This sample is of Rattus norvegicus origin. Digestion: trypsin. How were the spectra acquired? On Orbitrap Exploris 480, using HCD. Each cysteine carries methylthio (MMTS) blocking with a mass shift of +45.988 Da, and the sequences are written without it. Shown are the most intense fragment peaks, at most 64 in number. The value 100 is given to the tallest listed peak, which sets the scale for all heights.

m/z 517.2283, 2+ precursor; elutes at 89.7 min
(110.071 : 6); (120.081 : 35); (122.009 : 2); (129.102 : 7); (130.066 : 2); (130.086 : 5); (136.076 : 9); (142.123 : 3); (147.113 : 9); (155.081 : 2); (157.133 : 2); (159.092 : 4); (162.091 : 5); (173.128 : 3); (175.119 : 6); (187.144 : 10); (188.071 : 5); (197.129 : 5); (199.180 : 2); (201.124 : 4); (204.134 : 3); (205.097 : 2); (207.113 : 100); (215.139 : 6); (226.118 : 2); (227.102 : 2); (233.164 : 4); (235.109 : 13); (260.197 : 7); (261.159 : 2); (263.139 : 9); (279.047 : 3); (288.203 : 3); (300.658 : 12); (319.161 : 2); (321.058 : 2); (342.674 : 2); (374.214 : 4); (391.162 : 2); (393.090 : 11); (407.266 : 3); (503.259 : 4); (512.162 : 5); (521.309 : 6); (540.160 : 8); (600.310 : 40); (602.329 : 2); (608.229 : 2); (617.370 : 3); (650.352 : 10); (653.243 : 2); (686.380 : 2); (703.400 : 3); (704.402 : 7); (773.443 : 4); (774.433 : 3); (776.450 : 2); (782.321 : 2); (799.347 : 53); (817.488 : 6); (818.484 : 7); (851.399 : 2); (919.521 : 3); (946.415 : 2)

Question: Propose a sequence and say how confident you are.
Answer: SFCENFLK, 0.99

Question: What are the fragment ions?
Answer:
| m/z | ion |
|---|---|
| 147.113 | y1 |
| 260.197 | y2 |
| 407.266 | y3 |
| 521.309 | y4 |
| 261.159 | y4^2+ |
| 650.352 | y5 |
| 799.347 | y6 |
| 946.415 | y7 |
| 235.109 | b2 |
| 129.102 | y1-H2O |
| 130.086 | y1-NH3 |
| 782.321 | y6-NH3 |
| 207.113 | a2 |
| 279.047 | int CE |
| 391.162 | int ENF |
| 393.090 | int CEN |
| 540.160 | int FCEN |
| 120.081 | imm F |

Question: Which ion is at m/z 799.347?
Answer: m/z 799.347, ion y6, the last 6 residues (CENFLK), charge 1+.

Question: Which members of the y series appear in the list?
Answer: y1, y2, y3, y4, y5, y6 and y7.

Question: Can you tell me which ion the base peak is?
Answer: The m/z 207.113 peak is a2, meaning the first 2 residues (SF), charge 1+, minus CO.